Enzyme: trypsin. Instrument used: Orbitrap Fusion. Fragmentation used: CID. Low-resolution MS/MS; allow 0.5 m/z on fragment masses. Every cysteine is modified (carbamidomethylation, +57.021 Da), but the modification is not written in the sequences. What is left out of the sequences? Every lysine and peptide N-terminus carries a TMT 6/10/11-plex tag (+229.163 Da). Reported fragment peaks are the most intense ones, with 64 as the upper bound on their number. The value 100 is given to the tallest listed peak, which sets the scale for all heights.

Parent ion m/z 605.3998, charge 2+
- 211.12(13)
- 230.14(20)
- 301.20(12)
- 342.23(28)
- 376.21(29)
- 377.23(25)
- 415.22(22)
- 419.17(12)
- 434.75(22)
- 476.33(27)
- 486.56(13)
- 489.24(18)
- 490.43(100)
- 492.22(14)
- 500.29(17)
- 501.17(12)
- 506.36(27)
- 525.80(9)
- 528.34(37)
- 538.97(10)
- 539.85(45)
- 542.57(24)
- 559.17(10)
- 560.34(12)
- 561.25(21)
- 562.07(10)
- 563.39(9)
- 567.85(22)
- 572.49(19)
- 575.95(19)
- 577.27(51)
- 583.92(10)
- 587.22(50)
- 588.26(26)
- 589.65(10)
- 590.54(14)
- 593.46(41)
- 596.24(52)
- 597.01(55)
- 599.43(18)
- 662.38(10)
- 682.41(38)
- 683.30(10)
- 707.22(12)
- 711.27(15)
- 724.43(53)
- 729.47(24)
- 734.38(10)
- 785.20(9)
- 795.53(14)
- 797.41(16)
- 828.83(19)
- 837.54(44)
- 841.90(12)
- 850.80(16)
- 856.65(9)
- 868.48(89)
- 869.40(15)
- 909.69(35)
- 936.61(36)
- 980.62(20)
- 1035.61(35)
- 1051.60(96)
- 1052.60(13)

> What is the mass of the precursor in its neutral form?
Applying (m/z − 1.00728) × 2 yields 1208.785 Da.

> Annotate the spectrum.
682.41 -> y6, 795.53 -> y7, 909.69 -> y8, 301.20 -> b1, 415.22 -> b2, 528.34 -> b3, 724.43 -> b5, 837.54 -> b6, 936.61 -> b7, 1035.61 -> b8, 500.29 -> a3, 596.24 -> precursor-H2O^2+, 683.30 -> y6 13C

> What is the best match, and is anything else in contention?
ANLPVLVVR [99%]

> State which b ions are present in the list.
b1, b2, b3, b5, b6, b7 and b8.

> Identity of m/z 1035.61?
It is b8 at m/z 1035.61: the first 8 residues (ANLPVLVV), charge 1+.